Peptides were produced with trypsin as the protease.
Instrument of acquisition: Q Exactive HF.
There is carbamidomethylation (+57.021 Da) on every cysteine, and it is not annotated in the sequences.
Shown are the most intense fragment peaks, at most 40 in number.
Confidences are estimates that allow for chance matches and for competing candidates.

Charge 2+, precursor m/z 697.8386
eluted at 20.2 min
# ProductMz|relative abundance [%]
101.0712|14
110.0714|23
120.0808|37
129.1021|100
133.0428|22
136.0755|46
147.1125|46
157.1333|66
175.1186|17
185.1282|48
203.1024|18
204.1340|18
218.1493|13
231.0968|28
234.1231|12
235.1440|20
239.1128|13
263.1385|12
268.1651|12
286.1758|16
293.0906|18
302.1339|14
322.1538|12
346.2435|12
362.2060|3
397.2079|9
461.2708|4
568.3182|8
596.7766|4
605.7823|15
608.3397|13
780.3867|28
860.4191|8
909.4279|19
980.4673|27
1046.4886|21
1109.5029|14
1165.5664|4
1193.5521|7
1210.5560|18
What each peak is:
| m/z | ion |
|---|---|
| 129.1021 | y1-18 |
| 157.1333 | a2 |
| 185.1282 | b2 |
| 147.1125 | y1 |
| 120.0808 | F immonium |
| 780.3867 | y7 |
| 231.0968 | int TE |
| 980.4673 | y9 |
| 909.4279 | y8 |
| 203.1024 | int TE-28 |
| 1210.5560 | y11 |
| 286.1758 | b3 |
| 605.7823 | y11^2 |
| 302.1339 | int TEA |
| 1109.5029 | y10 |
| 218.1493 | y2 |
| 608.3397 | y5 |
| 346.2435 | y3 |
| 268.1651 | b3-18 |
| 397.2079 | b4-18 |
| 596.7766 | y11-18^2 |
| 461.2708 | y4 |
Proposed sequence: ALTEAEGDFDKAK 0.90
Elemental formula: C60H95N15O23
Theoretical neutral mass: 1393.6725 Da
Precursor mass error: -7.1 ppm
Cleavages seen: 10 of 12
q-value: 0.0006
Observed mass: 1393.663 Da
Residues the ladder does not order: A1-L2, G7-D8